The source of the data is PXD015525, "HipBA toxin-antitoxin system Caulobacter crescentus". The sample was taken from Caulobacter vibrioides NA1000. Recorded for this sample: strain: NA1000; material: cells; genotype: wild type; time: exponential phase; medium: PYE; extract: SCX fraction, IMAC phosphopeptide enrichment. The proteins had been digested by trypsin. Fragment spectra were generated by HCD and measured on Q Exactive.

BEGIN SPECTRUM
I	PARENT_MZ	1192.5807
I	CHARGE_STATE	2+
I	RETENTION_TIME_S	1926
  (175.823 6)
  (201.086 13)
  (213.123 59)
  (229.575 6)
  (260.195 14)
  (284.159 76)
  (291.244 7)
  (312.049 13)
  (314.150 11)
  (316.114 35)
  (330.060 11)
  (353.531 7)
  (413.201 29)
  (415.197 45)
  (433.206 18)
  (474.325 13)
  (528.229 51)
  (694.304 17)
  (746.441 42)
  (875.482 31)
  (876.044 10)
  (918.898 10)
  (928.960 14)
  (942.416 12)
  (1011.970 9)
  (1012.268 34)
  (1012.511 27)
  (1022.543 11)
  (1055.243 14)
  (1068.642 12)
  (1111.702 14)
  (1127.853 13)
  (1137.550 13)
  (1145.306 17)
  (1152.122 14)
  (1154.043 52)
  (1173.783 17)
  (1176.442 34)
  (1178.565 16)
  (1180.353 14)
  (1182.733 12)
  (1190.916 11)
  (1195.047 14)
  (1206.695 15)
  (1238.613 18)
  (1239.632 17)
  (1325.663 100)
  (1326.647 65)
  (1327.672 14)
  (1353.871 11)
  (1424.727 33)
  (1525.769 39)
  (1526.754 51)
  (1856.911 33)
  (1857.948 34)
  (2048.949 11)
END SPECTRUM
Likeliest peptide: (fo)-LAAEDPSFTVSTDFESGQTILK
Confidence: probable
Other possibilities: none in contention
Monoisotopic mass: 2383.1431 Da | Error: +1.6 ppm | Bond coverage: 13 of 21 | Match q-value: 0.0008 | Residues whose order the peaks leave open: L1-A2, P6-F8, T12-D13, S16-Q18, T19-I20, L21-K22
Annotated peaks: y2 260.195 | y4 474.325 | y7 746.441 | y8 875.482 | y9 1022.543 | y11 1238.613 | y12 1325.663 | y13 1424.727 | y14 1525.769 | y17 1856.911 | y17(2+) 928.960 | b2 213.123 | b3 284.159 | b4 413.201 | b5 528.229 | b7-H2O 694.304 | b9-H2O 942.416 | internal-AE 201.086 | internal-AED 316.114 | internal-PSFT 433.206